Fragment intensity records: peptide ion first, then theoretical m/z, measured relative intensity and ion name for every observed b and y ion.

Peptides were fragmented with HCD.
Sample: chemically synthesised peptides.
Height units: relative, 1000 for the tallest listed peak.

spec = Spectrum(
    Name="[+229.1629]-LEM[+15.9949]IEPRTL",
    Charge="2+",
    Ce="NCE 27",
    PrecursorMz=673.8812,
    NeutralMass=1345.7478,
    mz_values=[343.254, 472.297, 486.303, 557.810, 608.334, 861.459],
    intensity_values=[67, 67, 1000, 133, 67, 433],
    ion=["b1", "b2", "y4", "b7^2", "b8^2", "b5"]
)

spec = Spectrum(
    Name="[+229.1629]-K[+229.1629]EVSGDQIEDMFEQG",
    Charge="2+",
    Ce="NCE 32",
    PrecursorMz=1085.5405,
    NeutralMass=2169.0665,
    mz_values=[204.098, 333.140, 587.428, 601.843, 658.385, 716.471, 722.906, 780.419, 815.539, 845.940, 902.571, 919.474, 959.593, 983.995, 1048.025, 1074.620, 1202.678, 1315.762, 1444.805, 1559.832],
    intensity_values=[50, 10, 30, 210, 110, 30, 130, 1000, 40, 240, 20, 90, 10, 110, 30, 90, 60, 40, 20, 30],
    ion=["y2", "y3", "b1", "b7^2", "b8^2", "b2", "b9^2", "b10^2", "b3", "b11^2", "b4", "b12^2", "b5", "b13^2", "b14^2", "b6", "b7", "b8", "b9", "b10"]
)

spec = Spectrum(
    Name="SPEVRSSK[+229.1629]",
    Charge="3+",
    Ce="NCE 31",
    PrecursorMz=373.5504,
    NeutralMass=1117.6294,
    mz_values=[185.092, 353.724, 376.276, 403.258, 463.308, 467.780, 516.306, 550.340],
    intensity_values=[40, 40, 50, 500, 40, 1000, 320, 70],
    ion=["b2", "y4^2", "y1", "y5^2", "y2", "y6^2", "y7^2", "y3"]
)